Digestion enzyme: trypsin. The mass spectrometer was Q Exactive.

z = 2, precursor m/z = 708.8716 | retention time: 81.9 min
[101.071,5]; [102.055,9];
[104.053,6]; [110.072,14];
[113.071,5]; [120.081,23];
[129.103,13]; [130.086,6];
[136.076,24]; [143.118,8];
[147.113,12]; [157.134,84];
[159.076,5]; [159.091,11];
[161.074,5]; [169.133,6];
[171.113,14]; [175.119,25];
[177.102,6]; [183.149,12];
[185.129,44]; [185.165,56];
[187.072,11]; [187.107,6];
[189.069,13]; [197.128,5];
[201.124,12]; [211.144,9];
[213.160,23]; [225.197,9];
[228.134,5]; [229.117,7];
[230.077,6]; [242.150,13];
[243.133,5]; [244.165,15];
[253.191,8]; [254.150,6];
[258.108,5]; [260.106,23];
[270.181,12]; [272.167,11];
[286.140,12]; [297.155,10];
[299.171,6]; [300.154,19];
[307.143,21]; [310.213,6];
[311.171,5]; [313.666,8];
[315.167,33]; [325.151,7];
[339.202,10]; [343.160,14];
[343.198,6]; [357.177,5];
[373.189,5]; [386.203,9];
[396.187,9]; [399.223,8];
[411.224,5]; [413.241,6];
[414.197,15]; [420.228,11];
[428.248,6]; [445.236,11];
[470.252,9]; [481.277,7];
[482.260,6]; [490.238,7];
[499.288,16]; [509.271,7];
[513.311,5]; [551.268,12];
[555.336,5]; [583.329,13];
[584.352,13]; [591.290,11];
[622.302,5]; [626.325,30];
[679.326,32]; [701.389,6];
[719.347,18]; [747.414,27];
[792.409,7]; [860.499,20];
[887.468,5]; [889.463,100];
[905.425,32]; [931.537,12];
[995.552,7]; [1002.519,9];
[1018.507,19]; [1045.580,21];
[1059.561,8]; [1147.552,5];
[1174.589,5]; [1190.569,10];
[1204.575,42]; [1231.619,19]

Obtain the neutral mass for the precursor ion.
Evaluating 2 × (m/z − 1.00728) gives 1415.729 Da.

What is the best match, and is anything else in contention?
VLGELWQTWER (highly likely)

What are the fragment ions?
101.071 is Q immonium | 102.055 is E immonium | 159.091 is W immonium | 175.119 is y1 | 185.165 is a2 | 213.160 is b2 | 270.181 is b3 | 399.223 is b4 | 490.238 is y3 | 591.290 is y4 | 719.347 is y5 | 905.425 is y6 | 1018.507 is y7 | 1147.552 is y8 | 1204.575 is y9
Likely interfering peptide: VEGMDWNALLDR [z=2] - 229.117 is b2 | 286.140 is b3 | 701.389 is y6 | 887.468 is y7 | 1190.569 is y10